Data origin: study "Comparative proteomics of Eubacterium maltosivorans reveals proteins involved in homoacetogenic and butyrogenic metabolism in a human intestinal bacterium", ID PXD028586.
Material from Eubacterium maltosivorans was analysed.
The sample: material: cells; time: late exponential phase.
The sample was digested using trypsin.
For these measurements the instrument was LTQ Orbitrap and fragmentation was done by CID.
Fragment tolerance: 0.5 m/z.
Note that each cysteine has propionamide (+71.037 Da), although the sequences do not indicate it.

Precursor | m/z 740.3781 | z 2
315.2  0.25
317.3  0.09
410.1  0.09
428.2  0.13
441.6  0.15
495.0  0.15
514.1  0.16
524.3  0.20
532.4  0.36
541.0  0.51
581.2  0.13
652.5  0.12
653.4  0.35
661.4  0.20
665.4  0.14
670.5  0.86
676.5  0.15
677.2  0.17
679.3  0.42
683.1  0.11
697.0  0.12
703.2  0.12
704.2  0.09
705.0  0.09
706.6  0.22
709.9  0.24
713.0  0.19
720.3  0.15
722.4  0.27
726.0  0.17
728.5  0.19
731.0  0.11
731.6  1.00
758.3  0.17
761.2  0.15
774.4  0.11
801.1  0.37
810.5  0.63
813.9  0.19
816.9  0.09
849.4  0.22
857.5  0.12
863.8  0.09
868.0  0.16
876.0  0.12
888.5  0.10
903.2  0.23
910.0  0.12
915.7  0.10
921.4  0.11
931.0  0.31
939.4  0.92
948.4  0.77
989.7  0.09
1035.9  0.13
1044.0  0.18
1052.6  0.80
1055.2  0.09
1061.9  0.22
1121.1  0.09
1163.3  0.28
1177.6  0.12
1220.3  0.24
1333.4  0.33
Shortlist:
#1 NAELLEMFNTGLK (99%)
Modifications: none
Bond coverage: 9 of 12
Source protein: Glutamine ABC transporter substrate-binding protein (CPZ25_009665, A0A2A5TCN8)
Protein positions: 228-240
Observed mass: 1478.742 Da
Order not shown by the fragments: N1-E3, N9-T10
Fragment assignments:
* 315.2 = b3
* 317.3 = y3
* 410.1 = b4-18
* 428.2 = b4
* 524.3 = b5-17
* 532.4 = y5
* 541.0 = b5
* 670.5 = b6
* 679.3 = y6
* 731.6 = prec-18^2
* 810.5 = y7
* 921.4 = y8-18
* 939.4 = y8
* 948.4 = b8
* 1052.6 = y9
* 1163.3 = b10
* 1220.3 = b11
* 1333.4 = b12